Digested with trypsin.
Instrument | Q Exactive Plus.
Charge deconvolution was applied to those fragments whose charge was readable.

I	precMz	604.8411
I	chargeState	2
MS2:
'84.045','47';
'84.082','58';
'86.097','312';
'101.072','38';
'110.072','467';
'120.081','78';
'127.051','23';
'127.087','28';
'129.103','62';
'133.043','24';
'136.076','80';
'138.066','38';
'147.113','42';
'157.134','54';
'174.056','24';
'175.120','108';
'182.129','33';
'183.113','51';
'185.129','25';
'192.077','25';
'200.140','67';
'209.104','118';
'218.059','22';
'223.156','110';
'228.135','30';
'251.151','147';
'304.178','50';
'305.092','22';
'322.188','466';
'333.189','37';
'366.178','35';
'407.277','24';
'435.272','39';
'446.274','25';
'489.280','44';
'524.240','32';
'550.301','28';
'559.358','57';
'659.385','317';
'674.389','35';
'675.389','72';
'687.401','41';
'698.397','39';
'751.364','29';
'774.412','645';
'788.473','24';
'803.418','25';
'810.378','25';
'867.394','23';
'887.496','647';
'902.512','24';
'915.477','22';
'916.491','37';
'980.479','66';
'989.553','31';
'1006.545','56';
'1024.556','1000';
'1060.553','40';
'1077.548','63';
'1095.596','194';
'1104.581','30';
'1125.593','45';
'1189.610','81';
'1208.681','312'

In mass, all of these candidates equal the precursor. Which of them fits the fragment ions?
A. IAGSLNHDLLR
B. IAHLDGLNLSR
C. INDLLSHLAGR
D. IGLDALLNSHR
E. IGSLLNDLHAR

Option B, IAHLDGLNLSR. Totals of matched b and y ions: 4 for A, 11 for B, 4 for C, 2 for D and 2 for E.

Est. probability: 99%
Interpreted peaks:
175.120 y1
489.280 y4
659.385 y6
774.412 y7
887.496 y8
1024.556 y9
1095.596 y10
185.129 b2
322.188 b3
435.272 b4
550.301 b5
1006.545 y9-H2O
304.178 b3-H2O
157.134 a2
407.277 a4
1208.681 precursor
200.140 int(LN-CO)
209.104 int(AH)
223.156 int(HL-CO)
228.135 int(LN)
251.151 int(HL)
366.178 int(HLD)
86.097 Imm-L/I
110.072 Imm-H